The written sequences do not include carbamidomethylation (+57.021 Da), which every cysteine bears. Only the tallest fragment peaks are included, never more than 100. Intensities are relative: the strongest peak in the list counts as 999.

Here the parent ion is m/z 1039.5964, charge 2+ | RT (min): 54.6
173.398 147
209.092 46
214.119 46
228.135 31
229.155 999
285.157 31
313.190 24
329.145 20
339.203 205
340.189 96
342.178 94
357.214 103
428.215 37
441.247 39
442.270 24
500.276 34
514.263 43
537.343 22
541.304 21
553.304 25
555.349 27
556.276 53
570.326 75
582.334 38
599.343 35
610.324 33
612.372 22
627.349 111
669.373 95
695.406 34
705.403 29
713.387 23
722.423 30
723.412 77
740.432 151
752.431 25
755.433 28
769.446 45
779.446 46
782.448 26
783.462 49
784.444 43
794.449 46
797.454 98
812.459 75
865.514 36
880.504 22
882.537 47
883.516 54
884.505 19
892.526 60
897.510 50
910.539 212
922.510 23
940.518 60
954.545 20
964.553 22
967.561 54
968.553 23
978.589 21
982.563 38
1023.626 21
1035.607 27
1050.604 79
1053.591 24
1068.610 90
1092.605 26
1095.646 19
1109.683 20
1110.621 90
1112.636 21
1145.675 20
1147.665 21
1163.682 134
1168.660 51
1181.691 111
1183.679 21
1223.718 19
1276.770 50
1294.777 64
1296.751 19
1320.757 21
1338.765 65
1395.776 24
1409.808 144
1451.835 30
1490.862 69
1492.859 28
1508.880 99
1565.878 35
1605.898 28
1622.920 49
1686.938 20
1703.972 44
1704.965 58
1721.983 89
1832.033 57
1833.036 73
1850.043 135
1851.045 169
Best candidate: LGQSQLLGLGTILDVGGVQPL
Estimated confidence: 0.99
PTMs: none
Error: -0.0 ppm
Bond coverage: 14 of 20
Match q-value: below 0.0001
From protein: D-alanyl-D-alanine carboxypeptidase (FEAC_08450, A0A0D8FWD0)
Organism: Ferrimicrobium acidiphilum
Cleavage: one end was not made by the enzyme
Residues the ladder does not order: L1-Q5, P20-L21
Marked peaks:
int VGG	214.119
int VQ	228.135
y2	229.155
int GVQ	285.157
int VGGV	313.190
int DVGG	329.145
y3-H2O	339.203
y3-NH3	340.189
int GGVQ	342.178
y3	357.214
int SQLL	442.270
b5	514.263
y6-NH3	553.304
y6	570.326
b6-NH3	610.324
b6	627.349
b7-H2O	722.423
b7-NH3	723.412
b7	740.432
b8-H2O	779.446
b8	797.454
b9-H2O	892.526
y9	897.510
b9	910.539
b10	967.561
b11-H2O	1050.604
b11	1068.610
b12-H2O	1163.682
y12	1168.660
b12	1181.691
b13-H2O	1276.770
b13	1294.777
y14-H2O	1320.757
y14	1338.765
b14	1409.808
b15-H2O	1490.862
b15	1508.880
b17-NH3	1605.898
b17	1622.920
b18-H2O	1703.972
b18-NH3	1704.965
b18	1721.983
b19-H2O	1832.033
b19-H2O 13C	1833.036
b19	1850.043
b19 13C	1851.045

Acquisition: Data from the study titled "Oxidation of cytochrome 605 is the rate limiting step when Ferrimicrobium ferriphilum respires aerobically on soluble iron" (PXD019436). The specimen is from Ferrimicrobium acidiphilum DSM 19497. Sample details: run type: fraction series; strain: DSM 19497; material: cells; fraction: basic reverse phase fraction 04. Protein cleavage by trypsin. Instrument: Orbitrap Fusion; fragmentation: HCD.